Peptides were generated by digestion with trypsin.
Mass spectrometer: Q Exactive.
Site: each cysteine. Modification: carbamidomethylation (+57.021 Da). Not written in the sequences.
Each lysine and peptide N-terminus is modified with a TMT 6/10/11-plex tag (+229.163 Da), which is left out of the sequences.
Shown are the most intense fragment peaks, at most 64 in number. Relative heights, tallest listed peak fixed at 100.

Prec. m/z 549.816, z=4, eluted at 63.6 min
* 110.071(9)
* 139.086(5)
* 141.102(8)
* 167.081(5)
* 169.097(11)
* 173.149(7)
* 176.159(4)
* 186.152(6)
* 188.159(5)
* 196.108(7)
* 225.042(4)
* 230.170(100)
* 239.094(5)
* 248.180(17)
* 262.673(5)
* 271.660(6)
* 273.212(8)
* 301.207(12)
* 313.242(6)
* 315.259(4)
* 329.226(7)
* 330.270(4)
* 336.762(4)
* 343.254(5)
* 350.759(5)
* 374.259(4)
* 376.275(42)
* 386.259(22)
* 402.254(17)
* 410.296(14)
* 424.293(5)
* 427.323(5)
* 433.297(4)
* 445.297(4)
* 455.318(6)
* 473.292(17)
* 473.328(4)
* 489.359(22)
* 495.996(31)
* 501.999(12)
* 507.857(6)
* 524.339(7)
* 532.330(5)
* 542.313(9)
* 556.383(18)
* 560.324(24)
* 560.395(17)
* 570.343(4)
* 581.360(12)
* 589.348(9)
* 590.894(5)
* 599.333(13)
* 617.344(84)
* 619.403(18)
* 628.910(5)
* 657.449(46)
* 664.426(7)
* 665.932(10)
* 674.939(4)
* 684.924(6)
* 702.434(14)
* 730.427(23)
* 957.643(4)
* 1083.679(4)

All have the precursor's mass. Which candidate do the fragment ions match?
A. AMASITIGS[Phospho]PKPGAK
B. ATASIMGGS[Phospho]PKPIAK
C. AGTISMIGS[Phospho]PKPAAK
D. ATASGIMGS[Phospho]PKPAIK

Answer: D, ATASGIMGS[Phospho]PKPAIK. Compare the matched b and y ions: 2 for A, 10 for B, 2 for C and 13 for D.

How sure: confident
Peak labels:
376.275	y_1
489.359	y_2
560.395	y_3
657.449	y_4
329.226	y_4 2+
507.857	y_5 2+
556.383	y_6 2+
301.207	b_1
402.254	b_2
473.292	b_3
560.324	b_4
617.344	b_5
730.427	b_6
590.894	y_7-H3PO4 2+
619.403	y_8-H3PO4 2+
684.924	y_9-H3PO4 2+
542.313	b_4-H2O
599.333	b_5-H2O
273.212	a_1
374.259	a_2
445.297	a_3
532.330	a_4
589.348	a_5
702.434	a_6
141.102	PA-CO internal
169.097	PA internal
427.323	PK-CO internal
455.318	PK internal
230.170	whole tag